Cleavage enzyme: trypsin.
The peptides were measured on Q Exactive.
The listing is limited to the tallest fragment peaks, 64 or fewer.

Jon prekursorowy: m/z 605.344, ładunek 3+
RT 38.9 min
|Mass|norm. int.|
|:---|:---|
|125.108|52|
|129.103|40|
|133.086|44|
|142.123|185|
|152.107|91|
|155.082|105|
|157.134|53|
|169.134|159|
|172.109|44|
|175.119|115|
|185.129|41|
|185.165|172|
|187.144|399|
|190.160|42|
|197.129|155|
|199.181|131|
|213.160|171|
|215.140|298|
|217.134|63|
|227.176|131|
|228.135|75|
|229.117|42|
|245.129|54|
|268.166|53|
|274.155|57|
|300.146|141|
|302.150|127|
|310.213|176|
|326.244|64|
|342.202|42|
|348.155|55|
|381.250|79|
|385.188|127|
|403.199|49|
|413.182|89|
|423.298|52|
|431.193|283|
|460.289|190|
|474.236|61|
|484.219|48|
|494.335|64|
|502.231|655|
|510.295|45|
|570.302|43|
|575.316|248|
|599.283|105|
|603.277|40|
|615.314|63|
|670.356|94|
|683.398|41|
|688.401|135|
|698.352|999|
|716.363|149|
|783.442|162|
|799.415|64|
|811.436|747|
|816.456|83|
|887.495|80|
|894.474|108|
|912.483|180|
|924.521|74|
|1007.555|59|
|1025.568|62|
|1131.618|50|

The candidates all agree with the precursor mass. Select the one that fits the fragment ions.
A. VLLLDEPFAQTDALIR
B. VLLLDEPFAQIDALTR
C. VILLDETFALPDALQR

Option B: VLLLDEPFAQIDALTR. For the b and y ions, the match counts are 8 for A, 10 for B and 5 for C.

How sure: high, 99%
Peak identities: 175.119 -> y1, 185.165 -> a2, 213.160 -> b2, 326.244 -> b3, 460.289 -> y4, 575.316 -> y5, 683.398 -> b6, 688.401 -> y6, 816.456 -> y7, 887.495 -> y8, 1131.618 -> y10